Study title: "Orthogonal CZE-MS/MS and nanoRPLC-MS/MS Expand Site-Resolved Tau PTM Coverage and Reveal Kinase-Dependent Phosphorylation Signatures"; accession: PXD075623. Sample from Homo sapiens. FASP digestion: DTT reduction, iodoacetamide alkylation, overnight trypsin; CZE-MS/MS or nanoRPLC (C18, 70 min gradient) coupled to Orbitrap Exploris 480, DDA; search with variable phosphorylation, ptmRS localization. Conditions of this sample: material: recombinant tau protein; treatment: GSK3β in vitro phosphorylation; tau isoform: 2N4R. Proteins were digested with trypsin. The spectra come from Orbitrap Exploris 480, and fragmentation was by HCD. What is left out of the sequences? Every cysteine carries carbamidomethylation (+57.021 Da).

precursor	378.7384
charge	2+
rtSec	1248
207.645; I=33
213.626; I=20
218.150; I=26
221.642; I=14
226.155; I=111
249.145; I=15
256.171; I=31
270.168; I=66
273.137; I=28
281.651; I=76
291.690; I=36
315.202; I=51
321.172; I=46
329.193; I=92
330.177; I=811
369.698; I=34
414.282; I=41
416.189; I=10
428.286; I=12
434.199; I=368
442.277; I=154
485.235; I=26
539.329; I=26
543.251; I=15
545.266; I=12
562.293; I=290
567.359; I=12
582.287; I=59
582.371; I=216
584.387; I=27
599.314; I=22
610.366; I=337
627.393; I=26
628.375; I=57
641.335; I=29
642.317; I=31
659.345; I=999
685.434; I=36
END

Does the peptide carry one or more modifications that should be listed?
Negative.

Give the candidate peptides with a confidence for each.
ATRIPAK
Match confidence: very high
Also possible: -

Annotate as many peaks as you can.
610.366	b6
582.371	a6
442.277	b4
329.193	b3
270.168	b5++
315.202	y3
414.282	a4
685.434	y6
584.387	y5
218.150	y2
539.329	b5
221.642	b4++
567.359	y5-NH3
428.286	y4

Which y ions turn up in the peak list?
y2, y3, y4, y5 and y6.

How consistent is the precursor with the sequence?
The theoretical m/z is 378.7400, which gives an error of -4.1 ppm.

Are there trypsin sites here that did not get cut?
1 left uncut: after R3.

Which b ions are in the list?
b3, b4, b5 and b6.